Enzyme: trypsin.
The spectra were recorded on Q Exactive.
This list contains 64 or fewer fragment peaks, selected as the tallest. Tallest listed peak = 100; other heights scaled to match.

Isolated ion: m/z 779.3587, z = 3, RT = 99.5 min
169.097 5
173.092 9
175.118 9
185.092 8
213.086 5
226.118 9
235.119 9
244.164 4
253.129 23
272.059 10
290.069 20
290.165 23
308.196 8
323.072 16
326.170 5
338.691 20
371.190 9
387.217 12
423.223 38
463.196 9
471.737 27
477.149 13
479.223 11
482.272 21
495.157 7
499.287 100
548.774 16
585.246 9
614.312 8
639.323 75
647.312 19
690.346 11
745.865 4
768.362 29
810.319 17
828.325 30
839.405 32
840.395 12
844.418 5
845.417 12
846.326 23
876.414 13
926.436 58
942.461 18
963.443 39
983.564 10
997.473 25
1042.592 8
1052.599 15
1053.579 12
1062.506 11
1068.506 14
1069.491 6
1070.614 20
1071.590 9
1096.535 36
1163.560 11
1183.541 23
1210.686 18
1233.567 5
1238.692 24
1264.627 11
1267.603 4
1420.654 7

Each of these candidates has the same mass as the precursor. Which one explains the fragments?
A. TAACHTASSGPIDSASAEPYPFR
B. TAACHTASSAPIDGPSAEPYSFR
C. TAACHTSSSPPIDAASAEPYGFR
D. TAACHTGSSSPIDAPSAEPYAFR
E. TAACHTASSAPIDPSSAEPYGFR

It's C: TAACHTSSSPPIDAASAEPYGFR. For the b and y ions, the match counts are 4 for A, 4 for B, 12 for C, 4 for D and 8 for E.

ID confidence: 99%
Peaks accounted for:
- 639.323: y5
- 926.436: y8
- 423.223: internal PPID
- 839.405: y7
- 828.325: b9-H2O
- 768.362: y6
- 997.473: y9
- 1183.541: y11
- 1068.506: y10
- 876.414: y17^2+
- 463.196: b10-H2O^2+
- 371.190: internal IDAA
- 585.246: b6
- 175.118: y1
- 226.118: b3-H2O
- 173.092: b2
- 308.196: internal PPI
- 326.170: internal PID
- 745.865: y14^2+